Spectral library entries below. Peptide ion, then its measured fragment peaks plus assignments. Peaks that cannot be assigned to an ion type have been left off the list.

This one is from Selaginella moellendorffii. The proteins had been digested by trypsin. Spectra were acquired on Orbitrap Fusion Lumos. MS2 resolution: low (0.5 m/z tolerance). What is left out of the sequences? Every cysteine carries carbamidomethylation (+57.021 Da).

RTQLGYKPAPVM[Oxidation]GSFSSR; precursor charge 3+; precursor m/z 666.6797
492.3	999	y9^2+
539.5	106	b5-17
556.5	235	b5
576.5	538	y11^2+
640.4	961	y6 or y12^2+
719.6	906	b6
720.5	283	b6 13C
787.6	274	y7
847.7	784	b7
848.8	269	b7 13C
886.6	191	y8
983.8	773	y9
984.7	182	y9 13C
1015.8	527	b9
1016.8	217	b9 13C
1151.8	514	y11
Confidence: almost certain

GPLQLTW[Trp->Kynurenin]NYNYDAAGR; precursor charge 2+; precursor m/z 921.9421
374.3	80	y4
489.4	129	y5
509.5	128	b5
592.6	92	b6-18
610.5	140	b6
652.5	193	y6
653.5	71	y6 13C
766.6	313	y7
767.6	69	y7 13C
782.7	78	b7-18
783.7	86	b7-17
788.7	124	y13^2+
800.6	81	b7
913.2	268	precursor-18^2+
929.7	245	y8
1043.7	597	y9
1044.8	155	y9 13C
1060.7	104	b9-17
1216.8	104	y10-17
1233.8	627	y10
1234.9	221	y10 13C
1316.9	76	y11-18
1317.8	78	y11-17
1334.8	999	y11
1335.8	420	y11 13C
1447.9	321	y12
1448.9	256	y12 13C
1469.9	96	b12
1471.0	99	b12 13C
1541.0	68	b13
1612.1	79	b14
Confidence: highly likely